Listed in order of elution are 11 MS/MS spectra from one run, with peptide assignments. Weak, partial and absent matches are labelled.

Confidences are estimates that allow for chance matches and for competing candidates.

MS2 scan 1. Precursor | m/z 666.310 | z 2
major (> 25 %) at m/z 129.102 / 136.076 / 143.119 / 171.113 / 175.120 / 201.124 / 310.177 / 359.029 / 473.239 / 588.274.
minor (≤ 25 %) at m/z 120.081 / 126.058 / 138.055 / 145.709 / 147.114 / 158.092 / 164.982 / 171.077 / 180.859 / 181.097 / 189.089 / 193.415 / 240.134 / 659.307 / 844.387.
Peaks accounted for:
147.114 y1 +K
310.177 y2 +Y
473.239 y3 +Y
588.274 y4 +D
659.307 y5 +A
844.387 y7 +NA
171.113 b2 +VA
129.102 y1-H2O
240.134 b3-H2O
143.119 a2
171.077 int. ST-H2O
189.089 int. ST
136.076 immonium Y
Interpretation: VASTENAADYYK
Est. probability: 99%

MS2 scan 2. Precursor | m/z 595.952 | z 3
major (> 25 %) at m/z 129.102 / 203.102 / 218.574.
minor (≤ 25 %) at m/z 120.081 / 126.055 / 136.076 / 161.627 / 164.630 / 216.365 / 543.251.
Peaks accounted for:
203.102 y2 +SP
543.251 y5 +PWG
Interpretation: QSRESLGGLEADPWGSP
Est. probability: 60%
Next best: something unlisted (prob. 40%)

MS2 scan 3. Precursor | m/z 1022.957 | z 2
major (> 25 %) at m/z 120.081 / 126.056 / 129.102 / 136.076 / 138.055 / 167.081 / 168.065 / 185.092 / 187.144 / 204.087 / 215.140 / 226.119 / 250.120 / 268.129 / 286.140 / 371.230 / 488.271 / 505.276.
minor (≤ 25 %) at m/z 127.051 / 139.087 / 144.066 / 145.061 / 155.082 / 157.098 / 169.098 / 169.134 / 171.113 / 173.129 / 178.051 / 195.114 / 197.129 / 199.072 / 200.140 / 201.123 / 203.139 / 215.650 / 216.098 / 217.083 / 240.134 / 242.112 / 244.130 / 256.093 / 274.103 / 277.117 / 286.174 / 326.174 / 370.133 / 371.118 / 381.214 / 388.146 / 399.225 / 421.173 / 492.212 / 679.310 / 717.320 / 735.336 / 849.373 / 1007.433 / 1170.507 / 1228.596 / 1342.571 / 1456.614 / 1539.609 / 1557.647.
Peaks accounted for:
203.139 y2 +LA
488.271 y5 +PST
145.061 b2 +GS
274.103 b3 +E
421.173 b4 +F
492.212 b5 +A
735.336 b7 +KD
849.373 b8 +N
1007.433 b10 +TG
1170.507 b11 +Y
1456.614 b14 +GND
1557.647 b15 +T
286.174 y3-H2O
127.051 b2-H2O
256.093 b3-H2O
717.320 b7-H2O
268.129 int. TPS-H2O
286.140 int. TPS
388.146 int. DNTG
399.225 int. PSTL
120.081 immonium F
136.076 immonium Y
Interpretation: GSEFAKDNTGYGNDTPSTLA
Est. probability: 99%

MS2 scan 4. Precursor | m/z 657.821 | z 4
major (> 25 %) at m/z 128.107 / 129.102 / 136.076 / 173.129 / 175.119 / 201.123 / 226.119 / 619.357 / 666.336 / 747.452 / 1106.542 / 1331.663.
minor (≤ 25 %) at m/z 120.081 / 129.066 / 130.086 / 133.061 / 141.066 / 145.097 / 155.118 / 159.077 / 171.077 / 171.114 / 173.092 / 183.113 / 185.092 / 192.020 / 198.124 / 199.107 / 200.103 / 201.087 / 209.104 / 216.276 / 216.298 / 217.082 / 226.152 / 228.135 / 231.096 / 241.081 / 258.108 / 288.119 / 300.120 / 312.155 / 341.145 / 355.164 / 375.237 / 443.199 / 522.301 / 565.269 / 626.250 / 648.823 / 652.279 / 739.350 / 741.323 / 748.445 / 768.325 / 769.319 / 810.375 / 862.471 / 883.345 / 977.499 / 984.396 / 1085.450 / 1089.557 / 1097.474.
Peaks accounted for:
175.119 y1 +R
375.237 y3 +TV
522.301 y4 +F
619.357 y5 +P
747.452 y6 +K
862.471 y7 +D
977.499 y8 +D
1106.542 y9 +E
1331.663 y11 +PQ
666.336 y11++
201.123 b2 +VT
183.113 b2-H2O
173.129 a2
141.066 int. AS-H2O
159.077 int. AS
173.092 int. AE-CO
198.124 int. PQ-CO
201.087 int. AE
209.104 int. HA
217.082 int. TD
226.119 int. PQ
228.135 int. NI
258.108 int. QE
288.119 int. TDA
355.164 int. PQE
120.081 immonium F
Interpretation: VTTDAASSHAENIPQEDDKPFTVR
Est. probability: 90%

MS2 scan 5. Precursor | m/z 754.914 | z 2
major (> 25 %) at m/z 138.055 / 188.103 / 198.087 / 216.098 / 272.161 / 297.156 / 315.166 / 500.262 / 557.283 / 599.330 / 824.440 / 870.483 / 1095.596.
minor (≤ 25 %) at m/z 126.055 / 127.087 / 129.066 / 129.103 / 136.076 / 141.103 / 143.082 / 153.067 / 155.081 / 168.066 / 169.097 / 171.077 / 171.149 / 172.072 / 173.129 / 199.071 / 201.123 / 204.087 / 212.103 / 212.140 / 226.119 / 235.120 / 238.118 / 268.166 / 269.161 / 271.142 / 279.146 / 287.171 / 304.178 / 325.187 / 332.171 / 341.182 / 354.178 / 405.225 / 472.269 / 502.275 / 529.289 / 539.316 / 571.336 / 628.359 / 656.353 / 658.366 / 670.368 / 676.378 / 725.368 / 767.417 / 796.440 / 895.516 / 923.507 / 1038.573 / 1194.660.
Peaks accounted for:
272.161 y3 +PGV
539.316 y6 +PAV
676.378 y7 +H
870.483 y9 +PP
1038.573 y11 +PA
1095.596 y12 +G
1194.660 y13 +V
216.098 b2 +NT
315.166 b3 +V
198.087 b2-H2O
199.071 b2-NH3
297.156 b3-H2O
188.103 a2
287.171 a3
127.087 int. GP-CO
141.103 int. PA-CO
155.081 int. GP
169.097 int. PA
173.129 int. TV-CO
201.123 int. TV
226.119 int. GPA
235.120 int. PH
268.166 int. PAV
325.187 int. VGPA
332.171 int. PPH
405.225 int. HPAV
500.262 int. PAPPH
502.275 int. PHPAV
599.330 int. PPHPAV
Interpretation: NTVVGPAPPHPAVPGV
Est. probability: 99%

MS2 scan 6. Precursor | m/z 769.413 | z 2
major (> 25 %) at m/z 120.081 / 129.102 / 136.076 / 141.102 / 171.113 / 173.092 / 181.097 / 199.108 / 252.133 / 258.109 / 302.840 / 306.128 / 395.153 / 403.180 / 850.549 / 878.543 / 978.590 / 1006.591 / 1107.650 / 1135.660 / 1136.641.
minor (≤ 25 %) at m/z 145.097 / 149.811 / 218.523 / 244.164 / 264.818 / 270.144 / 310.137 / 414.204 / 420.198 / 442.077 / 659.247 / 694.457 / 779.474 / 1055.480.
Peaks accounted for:
306.128 y3 +TAD
403.180 y4 +P
779.474 b7
878.543 b8 +V
1006.591 b9 +Q
850.549 a8
252.133 int. PTA-H2O
270.144 int. PTA
Interpretation: LPLREIGVQEPTAD
Est. probability: 90%

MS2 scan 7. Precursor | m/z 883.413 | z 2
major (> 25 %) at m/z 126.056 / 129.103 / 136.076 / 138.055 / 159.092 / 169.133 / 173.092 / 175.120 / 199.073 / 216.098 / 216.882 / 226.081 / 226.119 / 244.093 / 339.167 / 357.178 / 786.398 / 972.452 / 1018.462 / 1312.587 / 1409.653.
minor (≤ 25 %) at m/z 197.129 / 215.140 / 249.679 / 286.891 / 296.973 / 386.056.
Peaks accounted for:
175.120 y1 +R
786.398 y5
972.452 y7 +AD
1312.587 y10 +PQD
1409.653 y11 +P
244.093 b2 +NE
357.178 b3 +L
226.081 b2-H2O
339.167 b3-H2O
216.098 a2
226.119 int. PQ
136.076 immonium Y
159.092 immonium W
Interpretation: NELPPQDADWYYVR
Est. probability: 90%

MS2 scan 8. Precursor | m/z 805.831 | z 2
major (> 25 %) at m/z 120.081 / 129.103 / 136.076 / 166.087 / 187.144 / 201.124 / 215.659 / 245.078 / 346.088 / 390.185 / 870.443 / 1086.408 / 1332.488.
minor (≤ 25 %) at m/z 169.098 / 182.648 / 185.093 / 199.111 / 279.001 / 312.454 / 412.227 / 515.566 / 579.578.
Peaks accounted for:
166.087 y1 +F
412.227 b4
1086.408 b10
1332.488 b12 +MD
346.088 int. DDD
120.081 immonium F
Interpretation: DKPAAEEDDDMDLF
Est. probability: 85%
Next best: something unlisted (prob. 15%)

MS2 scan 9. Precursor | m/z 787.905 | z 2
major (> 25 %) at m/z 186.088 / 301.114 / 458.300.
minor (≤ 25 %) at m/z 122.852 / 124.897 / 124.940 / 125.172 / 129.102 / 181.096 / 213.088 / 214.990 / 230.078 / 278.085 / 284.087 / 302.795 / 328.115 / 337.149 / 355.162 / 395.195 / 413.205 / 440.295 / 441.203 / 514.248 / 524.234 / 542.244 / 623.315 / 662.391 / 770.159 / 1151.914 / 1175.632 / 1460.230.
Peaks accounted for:
458.300 y4
662.391 y6 +GF
1175.632 y11
186.088 b2 +AN
301.114 b3 +D
129.102 y1-H2O
284.087 b3-NH3
213.088 int. PD
230.078 int. ND
413.205 int. PDSI
514.248 int. PDSIT
Interpretation: ANDVPDSITGFPTIK
Est. probability: 90%

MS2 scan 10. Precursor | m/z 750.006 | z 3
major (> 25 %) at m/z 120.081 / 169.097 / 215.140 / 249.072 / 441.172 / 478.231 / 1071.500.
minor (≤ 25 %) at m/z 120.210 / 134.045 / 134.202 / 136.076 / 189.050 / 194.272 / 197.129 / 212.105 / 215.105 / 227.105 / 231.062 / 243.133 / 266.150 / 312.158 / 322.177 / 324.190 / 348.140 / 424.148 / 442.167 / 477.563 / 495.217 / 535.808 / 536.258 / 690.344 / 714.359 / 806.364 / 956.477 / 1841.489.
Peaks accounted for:
134.045 y1 +D
249.072 y2 +D
348.140 y3 +V
495.217 y4 +F
243.133 b2 +EL
956.477 b9
231.062 y2-H2O
322.177 b3-H2O
215.140 a2
266.150 int. PPA
312.158 int. PDV
441.172 int. DPNN
478.231 int. PPAPD
120.081 immonium F
Interpretation: ELPPAPDVHELDPNNDFVDD
Est. probability: 90%

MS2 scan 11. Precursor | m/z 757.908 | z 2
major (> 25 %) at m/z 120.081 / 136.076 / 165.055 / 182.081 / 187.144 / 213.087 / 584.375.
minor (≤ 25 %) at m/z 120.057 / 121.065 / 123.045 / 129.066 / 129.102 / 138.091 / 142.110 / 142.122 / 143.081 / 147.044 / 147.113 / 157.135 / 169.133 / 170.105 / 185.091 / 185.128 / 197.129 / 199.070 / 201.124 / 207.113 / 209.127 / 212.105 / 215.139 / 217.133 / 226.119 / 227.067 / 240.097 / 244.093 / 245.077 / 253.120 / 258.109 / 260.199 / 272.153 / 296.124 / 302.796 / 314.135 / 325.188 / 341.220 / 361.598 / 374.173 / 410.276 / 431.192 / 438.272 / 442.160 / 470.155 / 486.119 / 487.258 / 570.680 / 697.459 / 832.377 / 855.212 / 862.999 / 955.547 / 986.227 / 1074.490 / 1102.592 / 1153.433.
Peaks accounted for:
147.113 y1 +K
260.199 y2 +L
584.375 y5 +PQV
697.459 y6 +L
955.547 y8 +EE
197.129 b2 +VP
129.102 y1-H2O
169.133 a2
120.081 immonium F
Interpretation: VPDTFEELPQVLK
Est. probability: 85%
Next best: something unlisted (prob. 15%)

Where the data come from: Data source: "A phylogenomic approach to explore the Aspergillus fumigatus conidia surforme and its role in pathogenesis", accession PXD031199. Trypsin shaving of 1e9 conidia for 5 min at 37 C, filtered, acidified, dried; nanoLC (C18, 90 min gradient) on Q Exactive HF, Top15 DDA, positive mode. Experimental condition: material: conidial surface peptides (trypsin shaving); medium: potato dextrose agar. Protein digestion was performed with trypsin. Acquisition was done on Q Exactive HF.